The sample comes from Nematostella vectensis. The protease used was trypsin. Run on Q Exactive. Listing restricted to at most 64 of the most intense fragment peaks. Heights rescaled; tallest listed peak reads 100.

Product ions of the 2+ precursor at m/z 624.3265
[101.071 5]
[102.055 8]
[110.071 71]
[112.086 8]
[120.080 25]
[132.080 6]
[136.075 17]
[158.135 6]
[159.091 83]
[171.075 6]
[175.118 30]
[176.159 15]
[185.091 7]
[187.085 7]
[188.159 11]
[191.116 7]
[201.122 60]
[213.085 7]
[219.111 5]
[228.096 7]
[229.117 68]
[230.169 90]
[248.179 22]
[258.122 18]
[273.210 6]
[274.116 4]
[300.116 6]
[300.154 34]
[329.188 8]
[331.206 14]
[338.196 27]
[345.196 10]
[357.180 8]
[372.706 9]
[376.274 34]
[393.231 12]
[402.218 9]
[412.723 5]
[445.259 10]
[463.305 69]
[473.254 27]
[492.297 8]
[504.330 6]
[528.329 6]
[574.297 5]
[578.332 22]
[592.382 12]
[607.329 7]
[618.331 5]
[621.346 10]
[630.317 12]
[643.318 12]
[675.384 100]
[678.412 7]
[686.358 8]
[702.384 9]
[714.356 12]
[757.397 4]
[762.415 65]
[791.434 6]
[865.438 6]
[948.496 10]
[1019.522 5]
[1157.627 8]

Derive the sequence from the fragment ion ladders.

The neutral mass calculated from the precursor m/z 624.3265 and charge 2+ is 1246.638 Da.

y fragments, read from the C-terminus, starting with one water and one proton (19.018):
y1 376.274: +357.256 = K(+229.16)
y2 463.305: +87.031 = S
y3 578.332: +115.027 = D
y4 675.384: +97.052 = P
y5 762.415: +87.031 = S
y6 948.496: +186.081 = W
y7 1019.522: +71.026 = A
From: last y ion; to: whole peptide (MH+); difference: 228.12 = a gap that may be D + L/I, or E + V (this step gives no order)

b fragments, read from the N-terminus, starting with one proton (1.007):
b2 229.117: +228.110 = a gap that may be D + L/I, or E + V, or M + P (this step gives no order)
b3 300.154: +71.037 = A

From these steps alone: (228.110 Da)AWSPDSK[TMT6plex].

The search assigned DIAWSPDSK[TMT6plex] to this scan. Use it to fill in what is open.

228.110 Da is DI, whose residues add up to 228.111.
The peptide's calculated mass is 1246.640 Da.

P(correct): 0.99
Fragment annotation: imm(W) = 159.091, int(SP) = 185.091, a2 = 201.122, int(PD) = 213.085, b2 = 229.117, tag ion = 230.169, int(AW) = 258.122, int(WS) = 274.116, int(SPD) = 300.116, b3 = 300.154, y4-H2O²⁺ = 329.188, y4²⁺ = 338.196, y5-H2O²⁺ = 372.706, y1 = 376.274, y2 = 463.305, y3 = 578.332, y4 = 675.384, y5 = 762.415, y6 = 948.496, y7 = 1019.522